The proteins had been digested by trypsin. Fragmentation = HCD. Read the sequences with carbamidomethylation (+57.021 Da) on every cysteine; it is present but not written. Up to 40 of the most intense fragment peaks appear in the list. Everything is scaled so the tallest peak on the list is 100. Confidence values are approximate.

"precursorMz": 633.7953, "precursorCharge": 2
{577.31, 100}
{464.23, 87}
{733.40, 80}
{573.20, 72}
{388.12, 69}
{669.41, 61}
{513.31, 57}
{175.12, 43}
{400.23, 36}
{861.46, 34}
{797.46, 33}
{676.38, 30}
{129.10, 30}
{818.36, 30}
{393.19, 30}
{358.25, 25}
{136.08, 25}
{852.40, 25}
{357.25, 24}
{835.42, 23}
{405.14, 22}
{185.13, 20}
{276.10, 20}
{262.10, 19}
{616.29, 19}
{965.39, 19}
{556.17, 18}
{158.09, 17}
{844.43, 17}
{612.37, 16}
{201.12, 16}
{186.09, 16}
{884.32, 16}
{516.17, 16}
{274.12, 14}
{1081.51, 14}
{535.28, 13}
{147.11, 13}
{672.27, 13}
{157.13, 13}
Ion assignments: 175.12 is y1 | 393.19 is y3 | 464.23 is y4 | 577.31 is y5 | 676.38 is y6 | 733.40 is y7 | 861.46 is y8 | 158.09 is y1-NH3 | 400.23 is y4-CH4SO | 513.31 is y5-CH4SO | 669.41 is y7-CH4SO | 797.46 is y8-CH4SO | 844.43 is y8-NH3 | 388.12 is b3-H2O | 516.17 is b4-H2O | 573.20 is b5-H2O | 672.27 is b6-H2O | 157.13 is internal IA-CO | 185.13 is internal IA | 186.09 is internal QG | 276.10 is internal M(ox)Q | 405.14 is internal EM(ox)Q
Candidate: EEM(ox)QGVIAAM(ox)R - 0.99
Calculated monoisotopic mass: 1265.5744 Da
Share of listed intensity explained: 71%
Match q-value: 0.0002
Observed mass: 1265.576 Da
Residues the ladder does not order: E1-M3, A9-M10